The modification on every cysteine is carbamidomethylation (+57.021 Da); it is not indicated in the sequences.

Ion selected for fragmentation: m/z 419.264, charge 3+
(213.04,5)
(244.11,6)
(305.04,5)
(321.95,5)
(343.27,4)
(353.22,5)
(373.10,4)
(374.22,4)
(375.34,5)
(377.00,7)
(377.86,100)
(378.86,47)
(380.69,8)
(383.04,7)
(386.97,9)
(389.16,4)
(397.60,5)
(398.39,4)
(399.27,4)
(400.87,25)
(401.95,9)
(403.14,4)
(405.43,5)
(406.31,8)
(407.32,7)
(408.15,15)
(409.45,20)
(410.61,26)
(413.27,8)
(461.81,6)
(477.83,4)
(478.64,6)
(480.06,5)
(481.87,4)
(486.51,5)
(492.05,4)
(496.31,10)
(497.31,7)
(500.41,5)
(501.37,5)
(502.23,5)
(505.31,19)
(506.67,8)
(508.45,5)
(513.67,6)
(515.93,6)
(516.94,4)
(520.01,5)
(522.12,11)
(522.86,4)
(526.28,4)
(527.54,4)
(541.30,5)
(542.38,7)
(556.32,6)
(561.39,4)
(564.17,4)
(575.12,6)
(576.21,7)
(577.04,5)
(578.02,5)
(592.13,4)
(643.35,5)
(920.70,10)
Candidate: IVIGLFGNVVPK (confidence 90%)
Formula: C61H102N14O14 | Theoretical neutral mass: 1254.7700 Da | Intensity explained: 14% | Bond coverage: 7 of 11 | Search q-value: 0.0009 | From protein: Peptidyl-prolyl cis-trans isomerase C (Ppic, P30412) | Location: 54-65
Annotation: {"213.04": "b2", "244.11": "y2", "343.27": "y3", "380.69": "y7^2+", "408.15": "b8^2+", "413.27": "precursor-H2O^3+", "496.31": "b5", "522.12": "y10^2+", "556.32": "y5", "643.35": "b6"}

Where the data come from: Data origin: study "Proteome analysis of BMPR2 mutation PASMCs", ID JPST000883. Organism: Mus musculus. Sample details: material: pulmonary artery smooth muscle cells; treatment: hypoxia. Enzyme: trypsin. Recorded on Orbitrap Fusion ETD. Expect fragment mass errors of up to 0.5 m/z.